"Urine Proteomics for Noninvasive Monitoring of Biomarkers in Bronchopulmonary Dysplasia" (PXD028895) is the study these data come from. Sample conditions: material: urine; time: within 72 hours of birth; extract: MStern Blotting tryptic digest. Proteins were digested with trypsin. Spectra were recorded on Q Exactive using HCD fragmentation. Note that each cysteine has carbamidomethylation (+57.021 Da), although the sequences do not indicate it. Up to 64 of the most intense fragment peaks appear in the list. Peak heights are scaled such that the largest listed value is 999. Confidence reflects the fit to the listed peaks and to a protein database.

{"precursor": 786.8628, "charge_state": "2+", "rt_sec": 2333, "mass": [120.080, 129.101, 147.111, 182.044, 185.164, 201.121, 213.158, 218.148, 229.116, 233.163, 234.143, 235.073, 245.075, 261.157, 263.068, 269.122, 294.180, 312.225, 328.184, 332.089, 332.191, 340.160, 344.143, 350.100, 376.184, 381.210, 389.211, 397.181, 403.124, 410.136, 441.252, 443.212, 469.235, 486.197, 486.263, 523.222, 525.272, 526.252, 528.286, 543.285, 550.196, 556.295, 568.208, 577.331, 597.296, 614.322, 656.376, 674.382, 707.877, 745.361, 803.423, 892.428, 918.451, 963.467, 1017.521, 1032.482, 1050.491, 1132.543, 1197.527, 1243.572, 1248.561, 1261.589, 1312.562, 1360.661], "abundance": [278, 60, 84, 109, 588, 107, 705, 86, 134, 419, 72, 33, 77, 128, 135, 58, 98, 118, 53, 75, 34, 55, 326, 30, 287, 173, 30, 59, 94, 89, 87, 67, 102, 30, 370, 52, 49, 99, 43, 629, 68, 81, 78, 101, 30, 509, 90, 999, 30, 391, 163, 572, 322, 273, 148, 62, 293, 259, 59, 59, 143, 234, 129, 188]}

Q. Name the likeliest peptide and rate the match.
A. LFDM(+15.99)SAFMAGPGNAK
Est. probability: 0.99

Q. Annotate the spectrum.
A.
120.080	immonium F
129.101	y1-H2O
147.111	y1
201.121	y2-NH3
218.148	y2
233.163	a2
235.073	int M(+15.99)S
261.157	b2
263.068	int DM(+15.99)
269.122	int PGN
332.089	int DM(+15.99)S-H2O
332.191	y3
340.160	int PGNA
350.100	int DM(+15.99)S
376.184	b3
389.211	y4
410.136	int FDM(+15.99)
469.235	y5-NH3
486.263	y5
523.222	b4
526.252	y6-NH3
543.285	y6
597.296	y7-NH3
614.322	y7
745.361	y8
892.428	y9
963.467	y10
1032.482	y11-H2O
1050.491	y11
1197.527	y12
1248.561	y13-CH4SO
1312.562	y13
Further peaks fit a co-eluting peptide: IVVEDVDEPPVFSK (2+), giving b2 213.158, y2 234.143, b3 312.225, y3 381.210, b5 556.295, y5 577.331, y6 674.382, y7 803.423, y8 918.451, y9 1017.521, y10 1132.543, y11 1261.589, y12 1360.661